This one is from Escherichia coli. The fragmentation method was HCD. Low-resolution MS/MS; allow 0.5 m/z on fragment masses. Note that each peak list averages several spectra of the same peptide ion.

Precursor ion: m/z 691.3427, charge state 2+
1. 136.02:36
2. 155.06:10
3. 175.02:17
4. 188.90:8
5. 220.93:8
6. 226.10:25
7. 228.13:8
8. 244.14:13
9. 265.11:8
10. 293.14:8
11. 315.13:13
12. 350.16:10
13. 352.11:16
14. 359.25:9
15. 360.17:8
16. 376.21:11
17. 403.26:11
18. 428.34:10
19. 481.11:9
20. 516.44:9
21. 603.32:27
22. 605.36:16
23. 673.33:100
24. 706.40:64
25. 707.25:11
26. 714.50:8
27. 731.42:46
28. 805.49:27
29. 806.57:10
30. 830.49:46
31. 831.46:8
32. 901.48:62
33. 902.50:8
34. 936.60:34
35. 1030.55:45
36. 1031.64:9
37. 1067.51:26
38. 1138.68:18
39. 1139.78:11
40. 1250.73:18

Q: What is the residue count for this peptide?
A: It contains 12 residues.

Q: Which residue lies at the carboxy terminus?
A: Residue: arginine (R).

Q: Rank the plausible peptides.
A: MGYEAVQSLLDR
Confidence: very strong
Also possible: none in contention

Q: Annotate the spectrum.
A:
ion	m/z
y1	175.02
y3	403.26
y4	516.44
y5	603.32
y6	731.42
y7	830.49
y8	901.48
y9	1030.55
y11	1250.73
b2	188.90
b3	352.11
b4	481.11
y6-17	714.50
Y immonium	136.02
y7+i	831.46
y8+i	902.50
y9+i	1031.64

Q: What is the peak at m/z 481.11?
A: m/z: 481.11 | Ion: b4 | Description: the first 4 residues (MGYE), charge 1+

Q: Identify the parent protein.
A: Cation-efflux pump FieF (fieF, P69380), residues 197 to 208.

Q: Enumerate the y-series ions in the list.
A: y1, y3, y4, y5, y6, y7, y8, y9 and y11.

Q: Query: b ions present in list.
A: b2, b3 and b4.